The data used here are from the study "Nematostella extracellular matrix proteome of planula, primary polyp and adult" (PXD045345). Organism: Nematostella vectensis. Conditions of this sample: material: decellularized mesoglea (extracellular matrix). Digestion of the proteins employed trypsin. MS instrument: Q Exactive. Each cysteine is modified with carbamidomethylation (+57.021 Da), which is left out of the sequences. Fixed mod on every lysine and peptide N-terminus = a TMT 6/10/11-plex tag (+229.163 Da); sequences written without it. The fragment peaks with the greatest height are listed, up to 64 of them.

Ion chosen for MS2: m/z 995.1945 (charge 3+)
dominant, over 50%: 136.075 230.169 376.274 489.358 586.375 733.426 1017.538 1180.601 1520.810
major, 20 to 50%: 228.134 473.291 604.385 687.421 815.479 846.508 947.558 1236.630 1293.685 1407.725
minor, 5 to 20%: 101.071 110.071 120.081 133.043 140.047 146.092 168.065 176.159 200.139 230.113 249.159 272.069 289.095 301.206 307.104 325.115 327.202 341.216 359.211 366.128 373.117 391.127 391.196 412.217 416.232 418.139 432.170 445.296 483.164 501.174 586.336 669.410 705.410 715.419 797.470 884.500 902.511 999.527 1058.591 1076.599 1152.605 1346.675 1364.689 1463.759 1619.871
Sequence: SGVLTQSDYLNLVQCETLEDLK, probability 99%
Modifications: only the fixed ones
Error: -0.3 ppm
Matched intensity: 89%
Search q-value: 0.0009
Source protein: V-type proton ATPase subunit (NEMVEDRAFT_v1g128006, A7SQT8)
Location: 25-46
Measured neutral mass: 2982.562 Da
Residues whose order the peaks leave open: S1-V3
Peak identities: y1 (376.274), y2 (489.358), y3 (604.385), y4 (733.426), y5 (846.508), y6 (947.558), y7 (1076.599), y8 (1236.630), y9 (1364.689), y10 (1463.759), b3 (473.291), b4 (586.375), b5 (687.421), b6 (815.479), b7 (902.511), b8 (1017.538), b9 (1180.601), b10 (1293.685), b11 (1407.725), b12 (1520.810), b13 (1619.871), y4-H2O (715.419), y7-H2O (1058.591), y9-H2O (1346.675), b5-H2O (669.410), b6-H2O (797.470), b7-H2O (884.500), b8-H2O (999.527), a3 (445.296), a9 (1152.605), int. LN-CO (200.139), int. LN (228.134), int. TQ (230.113), int. QC (289.095), int. NLV (327.202), int. LNL (341.216), int. SDY (366.128), int. CET-H2O (373.117), int. CET (391.127), int. YLN (391.196), int. QCE (418.139), int. TQSD (432.170), imm. Q (101.071), imm. C(cam) (133.043), imm. Y (136.075), tag ion (230.169)